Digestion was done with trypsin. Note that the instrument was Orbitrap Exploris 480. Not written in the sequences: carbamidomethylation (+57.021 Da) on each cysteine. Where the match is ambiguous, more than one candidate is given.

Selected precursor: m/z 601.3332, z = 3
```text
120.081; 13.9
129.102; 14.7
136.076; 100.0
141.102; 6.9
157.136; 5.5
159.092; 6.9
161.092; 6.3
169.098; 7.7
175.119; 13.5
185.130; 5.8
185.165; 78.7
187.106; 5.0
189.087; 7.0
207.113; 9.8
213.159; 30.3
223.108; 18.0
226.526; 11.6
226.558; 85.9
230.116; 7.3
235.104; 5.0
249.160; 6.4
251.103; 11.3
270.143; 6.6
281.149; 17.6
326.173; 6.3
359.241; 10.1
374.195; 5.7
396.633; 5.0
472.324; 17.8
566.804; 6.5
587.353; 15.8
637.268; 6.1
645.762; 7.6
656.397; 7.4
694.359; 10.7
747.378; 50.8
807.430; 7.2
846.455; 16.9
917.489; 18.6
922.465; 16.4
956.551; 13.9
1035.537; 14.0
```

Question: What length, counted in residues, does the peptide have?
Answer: Peptide length = 16 residues.

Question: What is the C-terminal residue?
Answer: Residue: arginine (R).

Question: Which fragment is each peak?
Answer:
mz,ion
747.378,y6
917.489,y8
472.324,y4
846.455,y7
587.353,y5
956.551,b9
175.119,y1
359.241,y3
656.397,b6
374.195,y6++

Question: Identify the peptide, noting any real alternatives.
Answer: IKVESVTQAVCDLALR (0.98)

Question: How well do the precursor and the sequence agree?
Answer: Calculated m/z: 601.3329; error: +0.6 ppm.

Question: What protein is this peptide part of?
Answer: Proteasome subunit alpha type (FOMPIDRAFT_1022034, S8EFK8, Fomitopsis schrenkii), residues 107 to 122.